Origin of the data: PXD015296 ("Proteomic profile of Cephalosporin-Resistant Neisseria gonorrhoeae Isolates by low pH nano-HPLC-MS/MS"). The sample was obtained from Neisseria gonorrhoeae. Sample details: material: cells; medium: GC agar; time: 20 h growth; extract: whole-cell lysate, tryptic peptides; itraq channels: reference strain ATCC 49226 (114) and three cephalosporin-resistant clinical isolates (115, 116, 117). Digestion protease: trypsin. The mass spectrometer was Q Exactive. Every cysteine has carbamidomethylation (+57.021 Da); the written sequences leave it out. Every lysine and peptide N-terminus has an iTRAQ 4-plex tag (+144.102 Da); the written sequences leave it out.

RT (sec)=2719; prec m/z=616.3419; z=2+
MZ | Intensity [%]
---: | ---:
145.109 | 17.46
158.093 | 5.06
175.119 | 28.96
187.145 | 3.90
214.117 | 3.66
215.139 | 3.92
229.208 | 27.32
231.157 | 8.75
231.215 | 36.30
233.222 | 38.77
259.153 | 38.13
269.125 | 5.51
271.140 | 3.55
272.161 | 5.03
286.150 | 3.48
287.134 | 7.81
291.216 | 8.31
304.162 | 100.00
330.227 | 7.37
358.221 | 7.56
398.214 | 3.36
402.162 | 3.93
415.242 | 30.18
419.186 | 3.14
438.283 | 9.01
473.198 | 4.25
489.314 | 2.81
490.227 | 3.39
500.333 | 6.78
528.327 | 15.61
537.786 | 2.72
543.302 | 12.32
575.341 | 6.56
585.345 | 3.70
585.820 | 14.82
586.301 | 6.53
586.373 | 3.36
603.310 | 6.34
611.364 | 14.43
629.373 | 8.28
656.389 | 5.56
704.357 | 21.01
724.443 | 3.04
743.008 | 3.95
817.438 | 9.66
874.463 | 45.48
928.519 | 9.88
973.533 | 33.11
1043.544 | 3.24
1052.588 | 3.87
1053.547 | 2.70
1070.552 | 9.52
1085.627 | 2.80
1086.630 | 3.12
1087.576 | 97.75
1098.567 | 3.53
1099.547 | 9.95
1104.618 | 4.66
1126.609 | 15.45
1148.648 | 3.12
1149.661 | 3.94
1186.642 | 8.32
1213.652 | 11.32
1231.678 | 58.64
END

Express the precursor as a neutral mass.
Computed: 1230.669 Da. Method: (m/z − 1.00728) × 2.

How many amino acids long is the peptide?
Peptide length = 10 residues.

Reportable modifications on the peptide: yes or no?
Nope.

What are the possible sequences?
NVGITLADER
Assignment confidence: 99%

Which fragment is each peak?
cleaved tag (145.109), y(1)-NH3 (158.093), y(1) (175.119), int. IT-CO (187.145), int. IT (215.139), a(1) (231.157), b(1) (259.153), int. GIT (272.161), y(2)-H2O (286.150), y(2)-NH3 (287.134), y(2) (304.162), a(2) (330.227), b(2) (358.221), b(3)-NH3 (398.214), y(3)-NH3 (402.162), b(3) (415.242), y(3) (419.186), y(4)-NH3 (473.198), y(4) (490.227), a(4) (500.333), b(4) (528.327), y(5) (603.310), b(5)-H2O (611.364), b(5) (629.373), y(6) (704.357), b(6)-H2O (724.443), y(7) (817.438), y(8) (874.463), b(8) (928.519), y(9) (973.533), precursor (1231.678)

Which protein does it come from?
6-phosphogluconolactonase (pgl, A0A1D3F2S1), residues 61 to 70.

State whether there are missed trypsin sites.
None.

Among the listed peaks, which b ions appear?
b1, b2, b3, b4, b5 and b8.

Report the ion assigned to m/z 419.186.
At m/z 419.186 the ion is y(3), which denotes the last 3 residues (DER), charge 1+.